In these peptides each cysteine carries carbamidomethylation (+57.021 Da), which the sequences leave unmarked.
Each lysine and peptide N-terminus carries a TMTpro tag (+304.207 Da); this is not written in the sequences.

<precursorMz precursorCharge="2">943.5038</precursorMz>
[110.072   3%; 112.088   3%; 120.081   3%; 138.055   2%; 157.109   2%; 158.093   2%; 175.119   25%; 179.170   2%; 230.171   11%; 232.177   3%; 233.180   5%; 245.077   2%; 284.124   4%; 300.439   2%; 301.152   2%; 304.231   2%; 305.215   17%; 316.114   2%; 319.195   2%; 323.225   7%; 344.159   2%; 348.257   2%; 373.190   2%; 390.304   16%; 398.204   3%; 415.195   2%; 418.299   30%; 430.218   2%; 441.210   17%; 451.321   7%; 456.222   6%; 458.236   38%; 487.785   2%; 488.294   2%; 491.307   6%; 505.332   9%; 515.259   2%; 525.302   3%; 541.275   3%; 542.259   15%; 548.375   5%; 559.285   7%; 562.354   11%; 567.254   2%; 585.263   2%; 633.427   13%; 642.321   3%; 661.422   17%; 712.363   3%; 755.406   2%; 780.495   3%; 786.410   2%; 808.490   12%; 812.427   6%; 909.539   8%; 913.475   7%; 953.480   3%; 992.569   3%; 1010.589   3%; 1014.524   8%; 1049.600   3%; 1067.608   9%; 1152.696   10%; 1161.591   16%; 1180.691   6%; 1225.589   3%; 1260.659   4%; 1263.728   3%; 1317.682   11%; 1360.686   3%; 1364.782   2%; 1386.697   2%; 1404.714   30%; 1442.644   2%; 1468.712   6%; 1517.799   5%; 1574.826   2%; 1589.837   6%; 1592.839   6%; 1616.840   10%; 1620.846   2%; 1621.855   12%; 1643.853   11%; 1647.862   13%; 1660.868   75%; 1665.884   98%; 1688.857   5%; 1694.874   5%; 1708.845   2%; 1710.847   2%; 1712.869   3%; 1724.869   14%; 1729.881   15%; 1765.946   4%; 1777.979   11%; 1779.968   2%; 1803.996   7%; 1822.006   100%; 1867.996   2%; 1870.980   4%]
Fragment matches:
y1 +R	175.119
y4 +PGE	458.236
y5 +T	559.285
y11	1225.589
y14 +SGV	1468.712
b1 +L	418.299
b2 +S	505.332
b3 +G	562.354
b4 +V	661.422
b5 +F	808.490
b6 +T	909.539
b7 +T	1010.589
b8 +G	1067.608
b9 +I	1180.691
y1-H2O	157.109
y1-NH3	158.093
y3-NH3	344.159
y4-NH3	441.210
y5-H2O	541.275
y5-NH3	542.259
y6-CH4SO	642.321
y7-CH4SO	755.406
y8-CH4SO	812.427
y9-CH4SO	913.475
y10-CH4SO	1014.524
y11-CH4SO	1161.591
y12-CH4SO	1260.659
y13-CH4SO	1317.682
y14-CH4SO	1404.714
b7-H2O	992.569
b8-H2O	1049.600
b10-CH4SO	1263.728
b11-CH4SO	1364.782
a1	390.304
a4	633.427
a5	780.495
a9	1152.696
internal-PGE	284.124
imm. R-NH3	112.088
imm. F	120.081
intact tag	305.215
Candidate: LSGVFTTGIM[+15.9949]TPGER 0.99
Modifications: oxidation on M10 | Molecular formula: C76[13C]7H137N19[15N]2O26S | Calculated monoisotopic mass: 1884.9940 Da | Precursor error: -0.5 ppm | Cleavages seen: 12 of 14 | Measured neutral mass: 1884.993 Da | Specificity: one end was not made by the enzyme | Order not fixed by the main ion series: P12-E14

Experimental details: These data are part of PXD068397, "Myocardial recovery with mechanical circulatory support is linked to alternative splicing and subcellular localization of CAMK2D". Sample species: Homo sapiens. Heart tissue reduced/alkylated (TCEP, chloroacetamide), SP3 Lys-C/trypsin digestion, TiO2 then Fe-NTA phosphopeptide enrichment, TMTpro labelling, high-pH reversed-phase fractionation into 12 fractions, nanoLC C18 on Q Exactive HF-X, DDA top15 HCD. The digestion used trypsin. MS used: Q Exactive HF-X. Note that fragments of known charge are reported as if singly charged.